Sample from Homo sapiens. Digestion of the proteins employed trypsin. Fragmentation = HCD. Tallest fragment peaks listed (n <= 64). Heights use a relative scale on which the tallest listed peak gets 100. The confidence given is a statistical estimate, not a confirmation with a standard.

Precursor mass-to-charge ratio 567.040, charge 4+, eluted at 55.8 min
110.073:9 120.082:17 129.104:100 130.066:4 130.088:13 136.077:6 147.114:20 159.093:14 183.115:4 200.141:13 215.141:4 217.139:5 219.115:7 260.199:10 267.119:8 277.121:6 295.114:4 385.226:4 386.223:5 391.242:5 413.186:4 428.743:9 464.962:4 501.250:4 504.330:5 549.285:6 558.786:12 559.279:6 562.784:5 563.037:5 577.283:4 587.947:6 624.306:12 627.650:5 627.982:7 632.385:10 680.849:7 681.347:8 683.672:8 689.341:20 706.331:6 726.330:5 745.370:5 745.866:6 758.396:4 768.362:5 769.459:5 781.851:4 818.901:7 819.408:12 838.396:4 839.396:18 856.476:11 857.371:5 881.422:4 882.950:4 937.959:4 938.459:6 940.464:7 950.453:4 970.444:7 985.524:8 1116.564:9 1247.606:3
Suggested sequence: AKWDKFELMMESHQLMIK, high, 99%
Modified residues: none
Calculated monoisotopic mass: 2264.1156 Da
Explained intensity: 75%
Protein's organism: Homo sapiens
Measured neutral mass: 2264.131 Da
Fragment ions: imm H (110.073), imm F (120.082), y1-H2O (129.104), y1-NH3 (130.088), y1 (147.114), imm W (159.093), b2-NH3 (183.115), b2 (200.141), y2 (260.199), int(FE) (277.121), y6 2+ (385.226), b3 (386.223), y3 (391.242), y7 2+ (428.743), b4 (501.250), y4 (504.330), y17 4+ (549.285), y9 2+ (558.786), parent-NH3 4+ (562.784), parent-NH3 4+ iso1 (563.037), int(WDKF) (577.283), b14 3+ (587.947), y10 2+ (624.306), y5 (632.385), y11 2+ (680.849), y11 2+ iso1 (681.347), y16 3+ (689.341), y12 2+ (745.370), y12 2+ iso1 (745.866), y13 2+ (818.901), y13 2+ iso1 (819.408), y7 (856.476), b14 2+ (881.422), y14 2+ (882.950), b15 2+ (937.959), b15 2+ iso1 (938.459), y15 2+ (940.464), y8 (985.524), y9 (1116.564), y10 (1247.606)